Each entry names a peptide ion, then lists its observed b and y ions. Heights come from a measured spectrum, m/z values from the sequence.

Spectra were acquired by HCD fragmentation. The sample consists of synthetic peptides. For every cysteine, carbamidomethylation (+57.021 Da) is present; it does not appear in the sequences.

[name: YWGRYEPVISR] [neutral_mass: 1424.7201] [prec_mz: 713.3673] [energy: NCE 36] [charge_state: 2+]
m/z, intensidade [%], atribuição
175.119, 74, y(1)
262.151, 17, y(2)
350.150, 23, b(2)
375.235, 4, y(3)
407.171, 3, b(3)
428.193, 10, b(6)++
476.719, 20, b(7)++
538.796, 7, y(9)++
563.273, 24, b(4)
571.356, 100, y(5)
631.836, 16, y(10)++
700.399, 22, y(6)
726.336, 3, b(5)
855.378, 61, b(6)
863.462, 52, y(7)
952.431, 3, b(7)
1051.500, 48, b(8)
1164.584, 15, b(9)
1251.616, 10, b(10)

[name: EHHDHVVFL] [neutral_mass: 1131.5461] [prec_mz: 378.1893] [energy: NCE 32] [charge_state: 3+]
m/z, intensidade [%], atribuição
132.102, 89, y(1)
267.109, 28, b(2)
279.170, 6, y(2)
328.630, 86, b(5)++
378.165, 47, b(6)++
404.168, 18, b(3)
427.699, 9, b(7)++
519.195, 22, b(4)
656.254, 100, b(5)
755.322, 29, b(6)

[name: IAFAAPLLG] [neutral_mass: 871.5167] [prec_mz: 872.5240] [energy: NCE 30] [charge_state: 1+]
m/z, intensidade [%], atribuição
185.128, 6, b(2)
189.123, 9, y(2)
302.207, 5, y(3)
332.197, 19, b(3)
399.260, 100, y(4)
403.234, 27, b(4)
470.297, 13, y(5)
474.271, 18, b(5)
571.324, 10, b(6)
684.408, 10, b(7)
797.492, 4, b(8)

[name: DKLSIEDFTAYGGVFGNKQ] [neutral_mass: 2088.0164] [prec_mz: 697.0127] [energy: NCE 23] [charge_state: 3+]
m/z, intensidade [%], atribuição
147.076, 86, y(1)
244.129, 16, b(2)
275.171, 13, y(2)
297.156, 11, y(5)++
346.690, 7, y(6)++
357.213, 10, b(3)
375.201, 5, y(7)++
389.214, 8, y(3)
401.203, 5, b(7)++
403.711, 8, y(8)++
444.245, 5, b(4)
446.236, 48, y(4)
474.737, 5, b(8)++
485.243, 31, y(9)++
520.762, 7, y(10)++
525.261, 25, b(9)++
557.329, 9, b(5)
560.780, 17, b(10)++
571.285, 5, y(11)++
593.304, 97, y(5)
642.311, 21, b(11)++
670.822, 15, b(12)++
686.372, 14, b(6)
692.373, 18, y(6)
699.333, 25, b(13)++
748.867, 20, b(14)++
749.394, 48, y(7)
801.399, 22, b(7)
806.416, 100, y(8)
823.396, 11, y(15)++
907.933, 7, b(17)++
948.467, 24, b(8)
969.479, 44, y(9)
971.981, 41, b(18)++
1040.516, 20, y(10)
1049.515, 18, b(9)
1120.552, 70, b(10)
1141.564, 7, y(11)
1283.615, 10, b(11)
1397.658, 13, b(13)

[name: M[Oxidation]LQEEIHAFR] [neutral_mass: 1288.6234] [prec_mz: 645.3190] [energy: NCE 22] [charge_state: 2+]
m/z, intensidade [%], atribuição
175.119, 20, y(1)
261.127, 55, b(2)
322.187, 37, y(2)
389.185, 46, b(3)
393.224, 50, y(3)
515.259, 58, y(8)++
518.228, 19, b(4)
530.283, 74, y(4)
643.367, 29, y(5)
647.271, 28, b(5)
760.355, 27, b(6)
772.410, 27, y(6)
897.413, 32, b(7)
901.453, 74, y(7)
968.451, 20, b(8)
1029.511, 100, y(8)
1115.519, 24, b(9)
1142.595, 6, y(9)